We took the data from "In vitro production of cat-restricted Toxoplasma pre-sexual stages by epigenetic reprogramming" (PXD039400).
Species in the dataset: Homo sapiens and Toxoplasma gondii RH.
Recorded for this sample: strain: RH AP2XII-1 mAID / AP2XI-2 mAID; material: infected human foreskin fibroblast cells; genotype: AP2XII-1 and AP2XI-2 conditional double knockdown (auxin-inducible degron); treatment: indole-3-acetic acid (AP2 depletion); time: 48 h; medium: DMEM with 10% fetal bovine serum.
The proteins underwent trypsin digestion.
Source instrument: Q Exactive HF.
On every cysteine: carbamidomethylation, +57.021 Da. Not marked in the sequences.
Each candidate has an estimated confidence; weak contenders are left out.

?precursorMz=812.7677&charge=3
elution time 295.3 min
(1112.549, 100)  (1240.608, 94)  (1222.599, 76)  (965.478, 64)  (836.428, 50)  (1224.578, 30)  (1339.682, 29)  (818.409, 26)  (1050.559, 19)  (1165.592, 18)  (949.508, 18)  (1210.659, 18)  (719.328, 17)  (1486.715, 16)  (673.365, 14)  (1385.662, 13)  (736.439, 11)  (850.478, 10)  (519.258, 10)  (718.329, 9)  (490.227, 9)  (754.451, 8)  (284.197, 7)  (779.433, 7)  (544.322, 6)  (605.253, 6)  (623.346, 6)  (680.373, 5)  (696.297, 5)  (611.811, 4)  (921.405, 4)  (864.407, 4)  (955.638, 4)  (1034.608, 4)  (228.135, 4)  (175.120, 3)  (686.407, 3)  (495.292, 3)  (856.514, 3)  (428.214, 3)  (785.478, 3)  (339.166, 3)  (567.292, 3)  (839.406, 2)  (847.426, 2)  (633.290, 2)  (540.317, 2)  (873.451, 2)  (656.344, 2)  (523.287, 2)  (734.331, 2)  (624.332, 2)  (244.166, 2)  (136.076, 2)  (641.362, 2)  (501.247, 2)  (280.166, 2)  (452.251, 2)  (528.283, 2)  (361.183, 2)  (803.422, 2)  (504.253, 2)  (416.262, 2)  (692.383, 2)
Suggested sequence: QLNLATLPVTYGDTLYEQLQR
Certainty: 0.99
Mods: none | Calculated monoisotopic mass: 2435.2696 Da | Precursor error: +4.8 ppm | Explained intensity: 40% | Bonds covered: 14 of 20 | Protein: Acetyltransferase domain-containing protein (BN1205_074260, B9PKR9) | Measured neutral mass: 2435.281 Da | Residues whose order the peaks leave open: Q1-A5, P8-V9, L19-Q20
Fragment matches: immonium Y (136.076) | y1 (175.120) | b3-NH3 (339.166) | y3 (416.262) | b4-NH3 (452.251) | b5-NH3 (523.287) | b5 (540.317) | y4 (544.322) | y10 2+ (611.811) | b6-H2O (623.346) | b6-NH3 (624.332) | int PVTYGD (633.290) | b6 (641.362) | y5-NH3 (656.344) | y5 (673.365) | b7-H2O (736.439) | b7 (754.451) | y6-H2O (818.409) | y6 (836.428) | y7 (949.508) | b10-NH3 (1034.608) | y8 (1050.559) | y9 (1165.592) | y10 (1222.599) | y11 (1385.662) | y12 (1486.715)
Likely also present: LGLVQFFVLDEADR/2 at m/z 811.44, with b3 (284.197) | y3 (361.183) | y4 (490.227) | y5 (605.253)